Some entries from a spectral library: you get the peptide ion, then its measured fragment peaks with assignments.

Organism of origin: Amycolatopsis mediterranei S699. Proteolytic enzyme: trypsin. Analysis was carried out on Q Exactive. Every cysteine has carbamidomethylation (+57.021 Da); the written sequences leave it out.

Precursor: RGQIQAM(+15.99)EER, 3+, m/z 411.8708
86.097(80) [L/I immonium], 101.071(32) [Q immonium], 102.055(5) [E immonium], 110.071(2), 112.087(2) [R-NH3 immonium], 115.086(4),
118.086(2), 120.081(7), 129.066(8), 129.102(6), 136.075(2), 138.054(4),
147.112(2), 154.086(4), 155.081(6), 157.108(2) [y1-H2O], 158.092(4) [y1-NH3], 166.114(2),
171.598(4) [b3^2], 175.118(25) [y1], 196.623(4), 197.127(5), 205.629(6), 208.273(5),
213.086(2), 214.142(14), 231.156(7), 244.165(6), 258.622(7), 292.669(2),
294.142(4), 304.161(21) [y2], 314.192(19) [a3], 330.110(2), 342.187(100) [b3], 349.660(4),
385.198(4), 398.166(2), 410.248(2), 415.191(6) [y3-H2O], 416.189(2), 427.277(36) [a4],
433.203(19) [y3], 438.245(2) [b4-NH3], 455.271(44) [b4], 472.299(23), 489.215(2), 516.241(17) [y4-CH4SO],
555.332(4) [a5], 560.246(2), 580.238(11) [y4], 583.331(14) [b5], 587.276(44) [y5-CH4SO], 637.339(2) [b6-NH3],
651.275(22) [y5], 654.362(4) [b6], 655.364(6), 676.304(5), 698.306(17), 715.334(5) [y6-CH4SO],
762.305(6) [y6-NH3], 763.315(8), 764.302(2), 780.326(4)
Estimated confidence: very strong, 99%

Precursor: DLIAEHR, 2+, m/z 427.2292
70.065(29), 72.081(62), 79.854(7), 86.097(88) [L/I immonium], 115.123(100), 129.102(14),
154.085(65), 171.112(9), 172.096(35), 175.118(15) [y1], 178.053(28), 197.128(44),
201.122(59) [a2], 209.191(43), 229.116(24) [b2], 242.659(35), 270.180(10), 288.190(32),
312.178(10) [y2], 313.173(10) [y5^2], 379.255(9), 441.221(10) [y3], 512.253(65) [y4], 625.337(38) [y5]
Estimated confidence: very strong, 99%

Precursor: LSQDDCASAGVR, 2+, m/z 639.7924
101.071(40) [Q immonium], 209.112(98), 475.406(24), 489.278(40) [y5], 530.727(73) [y10-H2O^2], 560.314(37) [y6],
587.788(84), 720.341(39) [y7], 768.331(30), 835.368(44) [y8], 950.401(100) [y9], 1165.495(26) [y11],
1294.128(25)
Estimated confidence: very strong, 99%

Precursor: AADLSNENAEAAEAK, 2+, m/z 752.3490
115.087(16) [a2], 129.102(6) [y1-H2O], 130.086(2) [y1-NH3], 143.081(29) [b2], 143.093(2), 147.113(10) [y1],
186.124(2), 200.139(2) [y2-H2O], 201.088(2) [int(AE)], 201.123(24) [y2-NH3], 208.898(5), 208.918(2),
212.104(2), 218.150(23) [y2], 229.118(7) [int(DL)], 230.116(2) [a3], 240.097(2) [b3-H2O], 258.108(100) [b3],
272.123(2) [int(AEA)], 298.139(2), 300.154(3) [int(ADL)], 327.129(5), 329.181(8) [y3-H2O], 343.198(15) [a4],
345.138(4), 347.191(11) [y3], 369.177(2), 371.190(7) [b4], 413.196(2), 418.229(11) [y4],
458.223(4) [b5], 472.203(2), 489.266(21) [y5], 556.248(2), 618.305(11) [y6], 645.237(2),
684.276(2) [b7-NH3], 689.342(12) [y7], 690.347(13), 735.351(2), 743.869(5), 744.354(7),
769.325(2), 787.353(2), 803.390(19) [y8], 804.391(21), 914.418(2) [y9-H2O], 915.415(4) [y9-NH3],
916.400(2), 932.437(9) [y9], 933.435(18), 1013.426(2), 1029.450(2) [y10-NH3], 1030.451(4),
1046.477(13) [y10], 1047.477(30), 1116.487(6) [y11-NH3], 1117.485(9), 1133.505(21) [y11], 1134.507(63),
1247.600(8), 1345.580(2), 1362.622(6), 1363.588(2)
Estimated confidence: very strong, 99%